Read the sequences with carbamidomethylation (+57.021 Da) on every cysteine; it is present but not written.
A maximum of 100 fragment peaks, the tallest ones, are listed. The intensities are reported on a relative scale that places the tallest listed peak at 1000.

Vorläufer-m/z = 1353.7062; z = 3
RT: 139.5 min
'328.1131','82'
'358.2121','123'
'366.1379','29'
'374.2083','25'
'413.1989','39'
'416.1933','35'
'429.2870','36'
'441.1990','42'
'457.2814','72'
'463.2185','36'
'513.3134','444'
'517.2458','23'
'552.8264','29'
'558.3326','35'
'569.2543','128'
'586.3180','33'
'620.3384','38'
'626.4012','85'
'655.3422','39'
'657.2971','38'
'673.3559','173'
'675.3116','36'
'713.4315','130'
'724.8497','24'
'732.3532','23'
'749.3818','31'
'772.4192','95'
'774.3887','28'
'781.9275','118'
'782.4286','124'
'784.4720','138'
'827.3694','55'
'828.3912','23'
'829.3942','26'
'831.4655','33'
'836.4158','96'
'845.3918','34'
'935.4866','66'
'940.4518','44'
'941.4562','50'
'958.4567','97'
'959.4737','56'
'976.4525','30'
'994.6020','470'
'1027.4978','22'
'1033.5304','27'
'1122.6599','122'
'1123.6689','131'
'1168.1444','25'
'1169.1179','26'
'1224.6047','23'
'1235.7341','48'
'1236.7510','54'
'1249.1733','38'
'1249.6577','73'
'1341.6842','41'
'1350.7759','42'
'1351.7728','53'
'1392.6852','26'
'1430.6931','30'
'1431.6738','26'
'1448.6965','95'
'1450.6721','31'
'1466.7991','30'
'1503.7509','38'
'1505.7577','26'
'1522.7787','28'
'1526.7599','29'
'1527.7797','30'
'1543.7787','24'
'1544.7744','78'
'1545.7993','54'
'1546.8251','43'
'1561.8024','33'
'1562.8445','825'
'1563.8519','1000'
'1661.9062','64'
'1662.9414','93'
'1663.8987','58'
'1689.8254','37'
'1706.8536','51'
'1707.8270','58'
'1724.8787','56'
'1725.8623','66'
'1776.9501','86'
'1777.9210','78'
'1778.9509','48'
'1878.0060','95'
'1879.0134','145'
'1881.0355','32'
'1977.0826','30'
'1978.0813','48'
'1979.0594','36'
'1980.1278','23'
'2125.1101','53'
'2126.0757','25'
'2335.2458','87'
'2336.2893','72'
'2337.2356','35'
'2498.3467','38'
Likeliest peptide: TWQTSASTISASNLIYPIFVTDVPDDIQ(deam)PIASLPGIAR (prob. 0.98)
Modified residues: deamidation on Q28; Calculated monoisotopic mass: 4058.0888 Da; Explained intensity: 57%; Backbone bonds with an ion: 21 of 37; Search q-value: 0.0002; Protein match: Delta-aminolevulinic acid dehydratase (Alad, G3HHZ9); Species: Cricetulus griseus; Observed mass: 4058.097 Da
Matched peaks: 513.3134 [y5] | 626.4012 [y6] | 713.4315 [y7] | 784.4720 [y8] | 994.6020 [y10] | 1123.6689 [y11] | 1236.7510 [y12] | 1351.7728 [y13] | 1466.7991 [y14] | 1563.8519 [y15] | 782.4286 [y15²⁺] | 1662.9414 [y16] | 1777.9210 [y17] | 1879.0134 [y18] | 1978.0813 [y19] | 2125.1101 [y20] | 2335.2458 [y22] | 1168.1444 [y22²⁺] | 2498.3467 [y23] | 1249.6577 [y23²⁺] | 416.1933 [b3] | 517.2458 [b4] | 675.3116 [b6] | 1448.6965 [b14] | 1561.8024 [b15] | 1724.8787 [b16] | 1545.7993 [y15-H2O] | 1546.8251 [y15-NH3] | 1878.0060 [y36-NH3²⁺] | 657.2971 [b6-H2O] | 845.3918 [b8-H2O] | 958.4567 [b9-H2O] | 1430.6931 [b14-H2O] | 1431.6738 [b14-NH3] | 1543.7787 [b15-H2O] | 1544.7744 [b15-NH3] | 1706.8536 [b16-H2O] | 1707.8270 [b16-NH3] | 374.2083 [internal IYP] | 441.1990 [internal PDDI] | 457.2814 [internal PIFV] | 558.3326 [internal PIFVT] | 673.3559 [internal PIFVTD]

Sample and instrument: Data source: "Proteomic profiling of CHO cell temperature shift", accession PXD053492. The sample was prepared from Cricetulus griseus. Experimental condition: strain: CHO-K1 (monoclonal antibody producing); material: cells; medium: SFM-II; treatment: 37 °C (no shift). Protein cleavage by trypsin. Instrument: Orbitrap Eclipse, HCD.